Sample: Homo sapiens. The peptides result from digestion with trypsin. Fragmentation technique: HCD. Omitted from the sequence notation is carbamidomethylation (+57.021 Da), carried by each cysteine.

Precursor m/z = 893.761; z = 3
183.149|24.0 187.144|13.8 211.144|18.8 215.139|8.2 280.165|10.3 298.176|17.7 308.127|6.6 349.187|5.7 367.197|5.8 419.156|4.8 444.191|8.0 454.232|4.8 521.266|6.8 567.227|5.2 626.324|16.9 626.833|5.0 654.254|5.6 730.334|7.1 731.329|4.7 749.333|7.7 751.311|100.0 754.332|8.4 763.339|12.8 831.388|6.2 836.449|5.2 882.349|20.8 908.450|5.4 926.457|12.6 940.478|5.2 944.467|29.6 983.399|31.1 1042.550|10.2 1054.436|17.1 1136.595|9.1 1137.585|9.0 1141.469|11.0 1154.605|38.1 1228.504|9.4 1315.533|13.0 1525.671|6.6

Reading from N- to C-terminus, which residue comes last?
Lysine, symbol K.

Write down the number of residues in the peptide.
Its length is 26 residues.

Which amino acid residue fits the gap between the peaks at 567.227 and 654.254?
The gap is 87.027, which matches serine (S), residue mass 87.032.

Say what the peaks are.
567.227 y4 | 654.254 y5 | 751.311 y6 | 882.349 y7 | 983.399 y8 | 1054.436 y9 | 1141.469 y10 | 1228.504 y11 | 1315.533 y12 | 1525.671 y14 | 763.339 y14^2 | 215.139 b2 | 831.388 b9 | 944.467 b10 | 1154.605 b12 | 419.156 y3-NH3 | 754.332 y14-H2O^2 | 926.457 b10-H2O | 1136.595 b12-H2O | 1137.585 b12-NH3 | 187.144 a2 | 183.149 int(LP-CO) | 211.144 int(LP) | 280.165 int(PLS-H2O) | 298.176 int(PLS)

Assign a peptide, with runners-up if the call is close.
- TLSSGPSSNLPLPLSSSATMPSMQ(deam)CK - high

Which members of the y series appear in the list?
y4, y5, y6, y7, y8, y9, y10, y11, y12 and y14.

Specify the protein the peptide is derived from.
Glutamate receptor ionotropic, delta-1 (GRID1, Q9ULK0), residues 942 to 967.